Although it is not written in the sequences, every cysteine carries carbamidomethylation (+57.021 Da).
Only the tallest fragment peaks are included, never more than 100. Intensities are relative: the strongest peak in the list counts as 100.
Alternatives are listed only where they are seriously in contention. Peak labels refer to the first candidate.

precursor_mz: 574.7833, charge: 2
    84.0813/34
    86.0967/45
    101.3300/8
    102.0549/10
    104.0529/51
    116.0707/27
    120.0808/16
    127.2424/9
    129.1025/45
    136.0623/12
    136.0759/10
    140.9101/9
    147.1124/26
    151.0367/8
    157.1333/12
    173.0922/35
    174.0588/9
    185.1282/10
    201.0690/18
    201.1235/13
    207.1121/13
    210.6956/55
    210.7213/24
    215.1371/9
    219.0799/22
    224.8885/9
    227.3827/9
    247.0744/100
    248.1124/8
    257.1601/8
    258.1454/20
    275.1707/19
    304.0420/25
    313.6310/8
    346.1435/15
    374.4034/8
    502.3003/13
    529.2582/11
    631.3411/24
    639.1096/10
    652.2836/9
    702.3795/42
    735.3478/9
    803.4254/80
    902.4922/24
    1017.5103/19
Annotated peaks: 147.1124 [y1 +K]; 275.1707 [y2 +Q]; 502.3003 [y4 +NI]; 631.3411 [y5 +E]; 702.3795 [y6 +A]; 803.4254 [y7 +T]; 902.4922 [y8 +V]; 1017.5103 [y9 +D]; 247.0744 [b2 +MD]; 346.1435 [b3 +V]; 129.1025 [y1-H2O]; 257.1601 [y2-H2O]; 258.1454 [y2-NH3]; 219.0799 [a2]; 173.0922 [internal-TA]; 201.1235 [internal-VT]; 84.0813 [K-NH3 immonium]; 86.0967 [L/I immonium]; 102.0549 [E immonium]; 104.0529 [M immonium]
Best match: MDVTAENIQK, 99%
Mods: none; Elemental formula: C47H81N13O18S; Calculated mass: 1147.5543 Da; Precursor mass error: -2.0 ppm; Bonds covered: 8 of 9; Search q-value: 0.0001

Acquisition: Species sampled: Toxoplasma gondii. Peptides were produced with trypsin as the protease. Mass spectrometer used: Q Exactive HF.